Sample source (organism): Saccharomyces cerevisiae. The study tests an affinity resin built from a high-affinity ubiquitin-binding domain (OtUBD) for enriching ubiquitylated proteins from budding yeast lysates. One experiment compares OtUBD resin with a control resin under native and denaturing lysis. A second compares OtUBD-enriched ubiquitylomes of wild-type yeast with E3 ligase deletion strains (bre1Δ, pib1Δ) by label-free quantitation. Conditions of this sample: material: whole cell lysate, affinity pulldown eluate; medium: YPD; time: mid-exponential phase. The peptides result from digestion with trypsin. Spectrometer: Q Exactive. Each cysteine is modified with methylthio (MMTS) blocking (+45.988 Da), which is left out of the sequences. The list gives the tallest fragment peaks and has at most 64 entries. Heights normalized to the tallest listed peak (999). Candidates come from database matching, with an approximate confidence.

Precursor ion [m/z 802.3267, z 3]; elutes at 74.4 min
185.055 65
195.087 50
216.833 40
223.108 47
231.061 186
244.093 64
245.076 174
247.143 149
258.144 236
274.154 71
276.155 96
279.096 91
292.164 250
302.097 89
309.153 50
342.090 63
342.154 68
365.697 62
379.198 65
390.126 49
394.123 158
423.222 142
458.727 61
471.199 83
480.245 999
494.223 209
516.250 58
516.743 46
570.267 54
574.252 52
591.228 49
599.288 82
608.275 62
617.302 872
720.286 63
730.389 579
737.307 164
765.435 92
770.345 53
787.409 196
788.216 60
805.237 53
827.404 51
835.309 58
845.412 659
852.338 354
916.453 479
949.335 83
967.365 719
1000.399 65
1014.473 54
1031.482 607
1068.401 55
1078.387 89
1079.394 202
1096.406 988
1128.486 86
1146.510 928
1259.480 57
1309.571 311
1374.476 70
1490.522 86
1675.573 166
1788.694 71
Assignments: 276.155 -> y2 +EK; 423.222 -> y3 +F; 480.245 -> y4 +G; 617.302 -> y5 +H; 309.153 -> y5++; 730.389 -> y6 +L; 365.697 -> y6++; 845.412 -> y7 +D; 916.453 -> y8 +A; 458.727 -> y8++; 1031.482 -> y9 +D; 516.250 -> y9++; 1146.510 -> y10 +D; 1309.571 -> y11 +Y; 292.164 -> b2 +KY; 379.198 -> b3 +S; 494.223 -> b4 +D; 608.275 -> b5 +N; 737.307 -> b6 +E; 852.338 -> b7 +D; 967.365 -> b8 +D; 1096.406 -> b9 +E; 1259.480 -> b10 +Y; 1374.476 -> b11 +D; 1675.573 -> b14 +DAD; 1788.694 -> b15 +L; 258.144 -> y2-H2O; 599.288 -> y5-H2O; 827.404 -> y7-H2O; 1128.486 -> y10-H2O; 274.154 -> b2-H2O; 720.286 -> b6-NH3; 835.309 -> b7-NH3; 949.335 -> b8-H2O; 1078.387 -> b9-H2O; 1079.394 -> b9-NH3; 195.087 -> int. HG; 231.061 -> int. DD; 244.093 -> int. NE; 245.076 -> int. ED; 279.096 -> int. YD; 302.097 -> int. DDA; 342.154 -> int. HGF; 394.123 -> int. YDD; 471.199 -> int. HGFE
ID: KYSDNEDDEYDDADLHGFEK 0.99
Modified residues: none | Theoretical neutral mass: 2403.9615 Da | Precursor error: -1.3 ppm | Order taken from the database: K1-Y2, E19-K20